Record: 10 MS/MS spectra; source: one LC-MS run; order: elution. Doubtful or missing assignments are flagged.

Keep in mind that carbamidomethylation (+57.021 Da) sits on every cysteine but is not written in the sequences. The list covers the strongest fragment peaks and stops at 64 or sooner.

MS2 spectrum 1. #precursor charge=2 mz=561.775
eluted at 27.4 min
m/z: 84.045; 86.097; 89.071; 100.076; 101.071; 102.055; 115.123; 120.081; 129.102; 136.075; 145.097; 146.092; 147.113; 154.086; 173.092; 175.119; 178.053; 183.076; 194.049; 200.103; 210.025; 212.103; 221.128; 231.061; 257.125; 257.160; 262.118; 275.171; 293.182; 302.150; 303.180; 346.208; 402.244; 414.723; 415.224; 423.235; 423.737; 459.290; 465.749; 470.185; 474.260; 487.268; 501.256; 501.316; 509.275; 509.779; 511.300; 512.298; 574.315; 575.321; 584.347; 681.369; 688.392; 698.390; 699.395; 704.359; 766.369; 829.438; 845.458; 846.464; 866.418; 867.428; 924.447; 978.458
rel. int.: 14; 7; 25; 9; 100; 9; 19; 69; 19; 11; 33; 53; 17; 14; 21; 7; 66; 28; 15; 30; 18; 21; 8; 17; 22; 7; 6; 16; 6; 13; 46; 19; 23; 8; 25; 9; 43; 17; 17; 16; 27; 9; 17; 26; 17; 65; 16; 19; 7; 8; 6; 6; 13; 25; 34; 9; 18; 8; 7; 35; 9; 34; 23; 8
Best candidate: no confident match

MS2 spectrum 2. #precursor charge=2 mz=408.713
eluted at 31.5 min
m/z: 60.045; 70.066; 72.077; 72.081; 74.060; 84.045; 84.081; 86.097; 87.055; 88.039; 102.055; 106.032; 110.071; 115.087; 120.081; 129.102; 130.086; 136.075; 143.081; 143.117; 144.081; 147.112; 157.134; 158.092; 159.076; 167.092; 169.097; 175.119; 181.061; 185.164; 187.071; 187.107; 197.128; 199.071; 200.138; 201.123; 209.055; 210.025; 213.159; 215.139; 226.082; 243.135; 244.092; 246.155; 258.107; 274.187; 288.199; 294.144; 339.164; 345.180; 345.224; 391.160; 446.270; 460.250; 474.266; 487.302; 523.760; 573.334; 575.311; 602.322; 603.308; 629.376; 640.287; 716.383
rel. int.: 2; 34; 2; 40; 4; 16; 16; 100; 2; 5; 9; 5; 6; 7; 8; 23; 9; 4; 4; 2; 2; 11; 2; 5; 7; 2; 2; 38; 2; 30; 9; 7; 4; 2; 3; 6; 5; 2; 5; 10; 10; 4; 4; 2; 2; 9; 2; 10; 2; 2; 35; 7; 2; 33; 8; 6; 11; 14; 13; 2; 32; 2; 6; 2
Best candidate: ENLDAVR
Probability: 0.90
Modified residues: none
Ion assignments: imm V (72.081), imm E-H2O (84.045), imm L/I (86.097), imm N (87.055), imm D (88.039), a1 (102.055), y1-NH3 (158.092), internal-DA-CO (159.076), y1 (175.119), internal-DA (187.071), b2-H2O (226.082), b2 (244.092), y2 (274.187), b3-H2O (339.164), y3 (345.224), y4 (460.250), y5 (573.334)

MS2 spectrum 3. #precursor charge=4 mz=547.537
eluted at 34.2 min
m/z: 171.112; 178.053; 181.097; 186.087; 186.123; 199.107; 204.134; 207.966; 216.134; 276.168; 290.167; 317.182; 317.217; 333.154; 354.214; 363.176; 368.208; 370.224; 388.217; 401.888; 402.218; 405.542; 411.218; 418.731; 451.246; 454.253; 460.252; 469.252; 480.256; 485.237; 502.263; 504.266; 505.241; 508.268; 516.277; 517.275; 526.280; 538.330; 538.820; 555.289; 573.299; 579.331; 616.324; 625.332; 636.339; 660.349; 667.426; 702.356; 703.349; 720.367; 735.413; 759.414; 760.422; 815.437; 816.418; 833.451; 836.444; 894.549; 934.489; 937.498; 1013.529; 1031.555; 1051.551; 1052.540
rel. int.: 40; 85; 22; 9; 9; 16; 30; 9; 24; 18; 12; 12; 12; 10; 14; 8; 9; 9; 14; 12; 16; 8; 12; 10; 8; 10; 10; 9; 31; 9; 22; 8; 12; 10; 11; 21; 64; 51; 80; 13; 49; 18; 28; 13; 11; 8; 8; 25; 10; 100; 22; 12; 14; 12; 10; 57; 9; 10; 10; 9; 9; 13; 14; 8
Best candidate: not identified

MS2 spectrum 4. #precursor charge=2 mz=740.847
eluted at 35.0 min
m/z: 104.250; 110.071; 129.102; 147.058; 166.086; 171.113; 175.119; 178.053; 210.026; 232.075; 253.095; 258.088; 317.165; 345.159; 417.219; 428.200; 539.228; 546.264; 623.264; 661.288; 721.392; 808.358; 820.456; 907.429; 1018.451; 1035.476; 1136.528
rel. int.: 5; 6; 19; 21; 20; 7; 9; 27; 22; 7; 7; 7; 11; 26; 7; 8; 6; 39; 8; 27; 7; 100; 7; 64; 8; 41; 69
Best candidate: no peptide assigned

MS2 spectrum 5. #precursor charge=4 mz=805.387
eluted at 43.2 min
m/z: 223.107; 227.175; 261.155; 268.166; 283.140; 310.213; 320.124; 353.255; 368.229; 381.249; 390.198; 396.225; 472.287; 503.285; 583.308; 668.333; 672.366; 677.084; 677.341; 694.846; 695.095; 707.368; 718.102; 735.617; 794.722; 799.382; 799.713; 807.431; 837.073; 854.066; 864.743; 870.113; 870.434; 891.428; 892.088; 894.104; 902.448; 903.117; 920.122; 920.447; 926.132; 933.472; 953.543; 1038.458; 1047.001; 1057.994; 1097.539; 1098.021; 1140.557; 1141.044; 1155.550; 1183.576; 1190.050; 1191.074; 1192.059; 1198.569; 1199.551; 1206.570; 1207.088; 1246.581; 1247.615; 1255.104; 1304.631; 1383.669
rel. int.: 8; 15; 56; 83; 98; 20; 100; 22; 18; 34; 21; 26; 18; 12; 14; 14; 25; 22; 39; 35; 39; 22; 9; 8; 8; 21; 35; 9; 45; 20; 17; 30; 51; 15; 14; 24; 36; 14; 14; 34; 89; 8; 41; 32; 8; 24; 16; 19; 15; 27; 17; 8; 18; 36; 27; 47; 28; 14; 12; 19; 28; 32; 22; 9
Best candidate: unknown

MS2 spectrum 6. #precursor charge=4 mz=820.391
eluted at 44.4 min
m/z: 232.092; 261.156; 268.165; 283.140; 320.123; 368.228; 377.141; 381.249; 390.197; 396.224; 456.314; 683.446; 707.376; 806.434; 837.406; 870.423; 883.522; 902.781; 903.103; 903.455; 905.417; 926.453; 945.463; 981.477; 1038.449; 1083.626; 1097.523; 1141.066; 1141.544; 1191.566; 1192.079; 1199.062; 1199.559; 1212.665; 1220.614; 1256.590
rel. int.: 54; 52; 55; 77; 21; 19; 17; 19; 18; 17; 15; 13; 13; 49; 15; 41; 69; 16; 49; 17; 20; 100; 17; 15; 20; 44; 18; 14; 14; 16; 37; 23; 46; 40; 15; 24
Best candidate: none found

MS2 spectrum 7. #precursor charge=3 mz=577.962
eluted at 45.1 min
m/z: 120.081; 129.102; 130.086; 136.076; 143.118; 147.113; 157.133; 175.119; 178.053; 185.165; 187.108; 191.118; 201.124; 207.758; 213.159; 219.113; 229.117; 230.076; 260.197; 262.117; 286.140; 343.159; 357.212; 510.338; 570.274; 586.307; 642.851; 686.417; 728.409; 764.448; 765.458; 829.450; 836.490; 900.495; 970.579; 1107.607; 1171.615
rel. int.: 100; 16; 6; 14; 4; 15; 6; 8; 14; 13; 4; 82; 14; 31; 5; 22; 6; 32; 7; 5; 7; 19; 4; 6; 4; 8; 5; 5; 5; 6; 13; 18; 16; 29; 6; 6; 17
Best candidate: unidentified

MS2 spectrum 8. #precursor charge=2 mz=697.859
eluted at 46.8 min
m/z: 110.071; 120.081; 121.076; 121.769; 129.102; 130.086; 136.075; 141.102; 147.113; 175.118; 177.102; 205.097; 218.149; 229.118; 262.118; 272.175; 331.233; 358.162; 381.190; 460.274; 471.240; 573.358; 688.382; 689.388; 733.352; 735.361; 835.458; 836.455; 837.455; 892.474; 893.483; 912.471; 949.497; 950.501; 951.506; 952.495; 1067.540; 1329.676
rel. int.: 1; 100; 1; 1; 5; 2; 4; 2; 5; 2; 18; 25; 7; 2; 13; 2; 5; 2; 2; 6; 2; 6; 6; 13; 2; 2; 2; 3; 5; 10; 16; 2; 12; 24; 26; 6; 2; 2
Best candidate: no confident match

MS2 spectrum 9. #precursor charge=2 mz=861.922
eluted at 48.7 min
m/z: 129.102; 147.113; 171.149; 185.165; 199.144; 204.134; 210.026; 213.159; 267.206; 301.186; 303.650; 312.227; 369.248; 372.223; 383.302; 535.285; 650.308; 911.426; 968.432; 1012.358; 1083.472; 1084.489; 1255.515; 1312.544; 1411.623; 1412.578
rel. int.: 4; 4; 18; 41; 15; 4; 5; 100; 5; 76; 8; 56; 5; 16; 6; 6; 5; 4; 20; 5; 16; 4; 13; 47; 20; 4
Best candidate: GVPMDRVICGDVGYGK
Probability: 0.65
Ion assignments: a2 (129.102), y1 (147.113), y2 (204.134), b12++ (650.308), y9 (968.432)

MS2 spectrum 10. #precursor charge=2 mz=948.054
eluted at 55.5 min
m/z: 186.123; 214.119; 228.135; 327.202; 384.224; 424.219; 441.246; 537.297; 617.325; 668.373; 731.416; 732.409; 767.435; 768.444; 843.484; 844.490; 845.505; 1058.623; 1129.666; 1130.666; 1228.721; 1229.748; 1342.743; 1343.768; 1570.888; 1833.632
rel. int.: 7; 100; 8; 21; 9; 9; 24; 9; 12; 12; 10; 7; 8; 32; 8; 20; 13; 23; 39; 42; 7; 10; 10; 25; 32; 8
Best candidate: ARALQGAPLPELLRAYR
Probability: 0.60
Ion assignments: b7 (668.373), y9 (1130.666)

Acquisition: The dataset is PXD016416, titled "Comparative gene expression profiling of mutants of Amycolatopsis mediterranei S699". Species sampled: Amycolatopsis mediterranei S699. Proteome profiling compares wild type Amycolatopsis mediterranei S699 with the mutant DCO#34, which produces 24-desmethylrifamycin B, at 42 h and 96 h of growth to study how rifamycin and its analog are made. A strain that does not produce the analog serves as negative control. Recorded for this sample: material: cells. Protein cleavage by trypsin. The mass spectrometer used for acquisition was Q Exactive.